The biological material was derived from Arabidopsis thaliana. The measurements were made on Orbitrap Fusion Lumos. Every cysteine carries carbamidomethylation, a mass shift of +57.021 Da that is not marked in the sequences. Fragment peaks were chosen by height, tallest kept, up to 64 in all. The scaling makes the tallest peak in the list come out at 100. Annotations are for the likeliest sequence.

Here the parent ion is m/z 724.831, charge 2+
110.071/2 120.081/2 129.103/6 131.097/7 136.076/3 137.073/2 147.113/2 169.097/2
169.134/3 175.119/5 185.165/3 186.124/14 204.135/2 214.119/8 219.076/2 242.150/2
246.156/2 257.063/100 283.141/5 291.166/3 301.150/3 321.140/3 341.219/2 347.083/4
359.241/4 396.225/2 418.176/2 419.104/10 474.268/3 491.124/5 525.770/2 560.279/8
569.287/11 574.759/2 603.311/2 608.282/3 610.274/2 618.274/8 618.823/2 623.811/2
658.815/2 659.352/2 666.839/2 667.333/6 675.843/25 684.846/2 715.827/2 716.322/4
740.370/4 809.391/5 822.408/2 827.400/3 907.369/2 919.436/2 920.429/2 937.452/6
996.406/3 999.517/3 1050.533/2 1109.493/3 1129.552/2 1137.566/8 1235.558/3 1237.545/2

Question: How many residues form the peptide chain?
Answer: 12 residues in total.

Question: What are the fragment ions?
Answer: y1 +R at 175.119, y2 +A at 246.156, y3 +L at 359.241, y4 +D at 474.268, y5 +E at 603.311, y6 +H at 740.370, y7 +S[+79.9663] at 907.369, y9 2+ +LQ at 574.759, y10 2+ +S at 618.274, b2 +NV at 214.119, b3 +S at 301.150, y7-H3PO4 at 809.391, y8-H3PO4 at 937.452, y9-H3PO4 at 1050.533, y9-H3PO4 2+ at 525.770, y10-H3PO4 at 1137.566, y10-H3PO4 2+ at 569.287, y11-H3PO4 2+ at 618.823, b3-H2O at 283.141, b4-H2O at 396.225, a2 at 186.124, prec-H3PO4 2+ at 675.843, prec-H2O 2+ at 715.827, prec-NH3 2+ at 716.322, int(LQ) at 242.150, H immonium at 110.071

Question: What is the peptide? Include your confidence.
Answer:
- NVSLQS[+79.9663]HEDLAR, 0.99

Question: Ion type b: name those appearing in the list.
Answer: b2 and b3.

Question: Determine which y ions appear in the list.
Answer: y1, y2, y3, y4, y5, y6, y7, y9 and y10.

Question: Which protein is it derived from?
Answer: Protein FREE1 (FREE1, Q9ASS2), residues 528 to 539.